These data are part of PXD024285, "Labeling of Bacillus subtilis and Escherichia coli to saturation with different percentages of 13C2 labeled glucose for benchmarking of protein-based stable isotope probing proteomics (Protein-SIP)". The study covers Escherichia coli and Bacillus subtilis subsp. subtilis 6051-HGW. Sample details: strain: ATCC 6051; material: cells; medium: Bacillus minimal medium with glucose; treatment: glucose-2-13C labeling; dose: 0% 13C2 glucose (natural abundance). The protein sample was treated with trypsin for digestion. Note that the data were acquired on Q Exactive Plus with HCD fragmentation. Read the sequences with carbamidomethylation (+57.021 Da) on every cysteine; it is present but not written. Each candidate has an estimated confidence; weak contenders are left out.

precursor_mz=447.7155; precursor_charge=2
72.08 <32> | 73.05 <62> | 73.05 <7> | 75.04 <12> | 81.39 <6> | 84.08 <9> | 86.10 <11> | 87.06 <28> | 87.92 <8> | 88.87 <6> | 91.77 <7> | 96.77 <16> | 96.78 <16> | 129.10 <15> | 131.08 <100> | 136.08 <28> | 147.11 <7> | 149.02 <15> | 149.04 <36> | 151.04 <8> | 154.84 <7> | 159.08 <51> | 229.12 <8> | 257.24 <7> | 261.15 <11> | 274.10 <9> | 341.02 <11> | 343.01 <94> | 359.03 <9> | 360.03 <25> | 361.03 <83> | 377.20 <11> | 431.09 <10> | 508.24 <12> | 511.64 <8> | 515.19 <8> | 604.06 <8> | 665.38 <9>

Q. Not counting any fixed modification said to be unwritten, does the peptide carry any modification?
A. None to report.

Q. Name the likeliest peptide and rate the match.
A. SADLMTEK
Estimated confidence: 98%
Not ruled out: nothing close

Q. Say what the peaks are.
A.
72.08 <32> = n/a | 73.05 <62> = n/a | 73.05 <7> = n/a | 75.04 <12> = n/a | 81.39 <6> = n/a | 84.08 <9> = immonium K-NH3 | 86.10 <11> = immonium L/I | 87.06 <28> = n/a | 87.92 <8> = n/a | 88.87 <6> = n/a | 91.77 <7> = n/a | 96.77 <16> = n/a | 96.78 <16> = n/a | 129.10 <15> = y1-H2O | 131.08 <100> = a2 | 136.08 <28> = n/a | 147.11 <7> = y1 | 149.02 <15> = n/a | 149.04 <36> = n/a | 151.04 <8> = n/a | 154.84 <7> = n/a | 159.08 <51> = b2 | 229.12 <8> = n/a | 257.24 <7> = n/a | 261.15 <11> = n/a | 274.10 <9> = b3 | 341.02 <11> = n/a | 343.01 <94> = n/a | 359.03 <9> = n/a | 360.03 <25> = n/a | 361.03 <83> = n/a | 377.20 <11> = y3 | 431.09 <10> = n/a | 508.24 <12> = y4 | 511.64 <8> = n/a | 515.19 <8> = n/a | 604.06 <8> = n/a | 665.38 <9> = n/a

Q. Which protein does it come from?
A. Large ribosomal subunit protein uL23 (rplW, P42924, Bacillus subtilis), residues 17 to 24.

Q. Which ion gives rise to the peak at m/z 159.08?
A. The signal at m/z 159.08 is annotated b2: the first 2 residues (SA), charge 1+.

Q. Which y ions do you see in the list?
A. y1, y3 and y4.

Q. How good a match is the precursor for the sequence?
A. Calculated m/z 447.7155 implies an error of 0.0 ppm.